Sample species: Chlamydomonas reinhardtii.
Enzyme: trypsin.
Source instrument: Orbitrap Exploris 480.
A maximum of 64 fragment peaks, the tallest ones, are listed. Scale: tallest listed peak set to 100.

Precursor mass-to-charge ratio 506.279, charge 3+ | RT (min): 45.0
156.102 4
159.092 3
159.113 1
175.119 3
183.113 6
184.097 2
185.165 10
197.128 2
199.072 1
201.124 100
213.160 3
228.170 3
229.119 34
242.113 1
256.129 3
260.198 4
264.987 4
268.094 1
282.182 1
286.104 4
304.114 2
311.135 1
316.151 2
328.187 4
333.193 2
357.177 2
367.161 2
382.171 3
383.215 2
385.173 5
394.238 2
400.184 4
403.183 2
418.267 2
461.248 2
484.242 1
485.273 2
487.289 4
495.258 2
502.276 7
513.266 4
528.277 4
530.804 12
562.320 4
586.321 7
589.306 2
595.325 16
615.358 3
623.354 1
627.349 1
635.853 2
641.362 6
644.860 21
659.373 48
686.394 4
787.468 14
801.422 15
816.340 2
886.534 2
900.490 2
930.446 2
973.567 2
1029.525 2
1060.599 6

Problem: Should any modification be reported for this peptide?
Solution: No, there is none to report.

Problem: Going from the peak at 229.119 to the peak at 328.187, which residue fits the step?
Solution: The residue mass of valine (V) is 99.068, which matches the gap of 99.068.

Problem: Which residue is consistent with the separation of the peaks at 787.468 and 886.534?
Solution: The spacing comes out at 99.066. That corresponds to valine (V), residue mass 99.068.

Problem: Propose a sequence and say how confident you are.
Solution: DLVESSVKPGSSALK, 0.99

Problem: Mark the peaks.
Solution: [(201.124, "a2"), (659.373, "y7"), (229.119, "b2"), (644.860, "y13^2+"), (595.325, "y12^2+"), (787.468, "y8"), (530.804, "y11^2+"), (185.165, "internal LV-CO"), (586.321, "y12-H2O^2+"), (1060.599, "y11"), (641.362, "y7-H2O"), (487.289, "y10^2+"), (260.198, "y2"), (286.104, "internal ESS-H2O"), (513.266, "internal PGSSAL"), (400.184, "internal PGSSA"), (328.187, "b3"), (562.320, "y6"), (213.160, "internal LV"), (228.170, "internal VK"), (973.567, "y10"), (886.534, "y9"), (316.151, "internal VES"), (403.183, "internal VESS"), (418.267, "y4"), (394.238, "y8^2+"), (635.853, "y13-H2O^2+"), (304.114, "internal ESS"), (242.113, "internal PGS")]

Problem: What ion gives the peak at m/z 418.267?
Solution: The ion at m/z 418.267 is y4, corresponding to the last 4 residues (SALK), charge 1+.